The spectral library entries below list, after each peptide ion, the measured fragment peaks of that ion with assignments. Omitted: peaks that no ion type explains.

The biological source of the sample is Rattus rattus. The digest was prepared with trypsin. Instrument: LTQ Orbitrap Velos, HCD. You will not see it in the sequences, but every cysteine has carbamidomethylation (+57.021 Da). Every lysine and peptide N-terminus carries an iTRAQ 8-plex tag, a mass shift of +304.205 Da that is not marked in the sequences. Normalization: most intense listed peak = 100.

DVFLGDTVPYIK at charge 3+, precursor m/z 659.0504
> {136.076, 5.5%} = imm. Y
> {199.071, 8.1%} = internal-DT-H2O
> {217.082, 6.1%} = internal-DT
> {233.128, 51.1%} = internal-PY-CO
> {256.093, 21.3%} = internal-GDT-H2O
> {261.123, 41.1%} = internal-PY
> {274.103, 6.8%} = internal-GDT
> {286.139, 5.7%} = internal-LGD
> {305.209, 6.5%} = intact tag
> {374.207, 5.1%} = internal-PYI
> {412.761, 23.0%} = y4++
> {420.235, 51.5%} = b1
> {451.314, 71.4%} = y1
> {491.309, 5.7%} = a2
> {519.304, 53.4%} = b2
> {564.398, 55.7%} = y2
> {638.378, 10.9%} = a3
> {666.372, 100.0%} = b3
> {727.461, 23.3%} = y3
> {751.461, 6.5%} = a4
> {779.457, 45.7%} = b4
> {824.513, 88.1%} = y4
> {836.478, 15.1%} = b5
> {951.505, 34.8%} = b6
> {1024.555, 2.5%} = a7
> {1034.543, 35.3%} = b7-H2O
> {1052.552, 14.5%} = b7
> {1133.610, 3.4%} = b8-H2O
> {1151.620, 4.7%} = b8
Estimated confidence: 99%